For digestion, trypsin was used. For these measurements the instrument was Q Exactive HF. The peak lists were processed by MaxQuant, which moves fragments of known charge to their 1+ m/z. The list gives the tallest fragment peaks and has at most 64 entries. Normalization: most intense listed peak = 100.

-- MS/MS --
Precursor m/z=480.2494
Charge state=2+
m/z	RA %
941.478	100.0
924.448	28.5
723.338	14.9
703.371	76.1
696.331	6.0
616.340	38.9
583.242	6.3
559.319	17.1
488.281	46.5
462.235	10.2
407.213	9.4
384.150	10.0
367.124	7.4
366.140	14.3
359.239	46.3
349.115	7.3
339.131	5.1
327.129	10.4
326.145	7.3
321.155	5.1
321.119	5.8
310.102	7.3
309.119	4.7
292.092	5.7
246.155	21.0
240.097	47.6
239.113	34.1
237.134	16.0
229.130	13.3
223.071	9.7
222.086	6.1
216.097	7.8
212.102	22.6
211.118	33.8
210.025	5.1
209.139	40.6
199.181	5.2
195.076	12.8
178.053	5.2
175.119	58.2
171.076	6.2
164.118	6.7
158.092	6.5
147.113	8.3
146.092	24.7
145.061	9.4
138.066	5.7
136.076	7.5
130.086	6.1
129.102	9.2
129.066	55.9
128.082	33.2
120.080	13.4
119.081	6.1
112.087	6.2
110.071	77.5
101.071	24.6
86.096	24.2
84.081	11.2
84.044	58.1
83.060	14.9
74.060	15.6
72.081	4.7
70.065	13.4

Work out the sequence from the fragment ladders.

Neutral precursor mass: 958.484 Da, from m/z 480.2494 at charge 2+.

y ions, from the C-terminus, starting at water plus a proton (19.018):
y1 175.119: +156.101 = R
y2 246.155: +71.036 = A
y3 359.239: +113.084 = L/I
y(n) 616.340: +257.101 = perhaps A + W, or C(+57.02) + P, or E + Q (order unknown)
y(n) 703.371: +87.031 = S
Remaining mass between the last y ion and MH+: 256.12 = a gap consistent with Q + Q

So far the sequence reads <gap 256.12>S<gap 257.101>LAR, with masses in place of the unread parts. Any L could be I.

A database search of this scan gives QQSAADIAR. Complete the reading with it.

- QQ: calculated 256.117, observed 256.12
- AAD: calculated 257.101, observed 257.101
Its calculated mass is 958.483 Da, and the precursor gives 958.484.

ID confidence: 99%
Identified fragments:
175.119 → y1
246.155 → y2
359.239 → y3
616.340 → y6
703.371 → y7
158.092 → y1-NH3
407.213 → y8-H2O++
239.113 → b2-H2O
240.097 → b2-NH3
326.145 → b3-H2O
327.129 → b3-NH3
583.242 → b6-H2O
696.331 → b7-H2O
101.071 → a1
229.130 → a2
84.044 → Imm-Q-NH3
86.096 → Imm-L/I
112.087 → Imm-R-NH3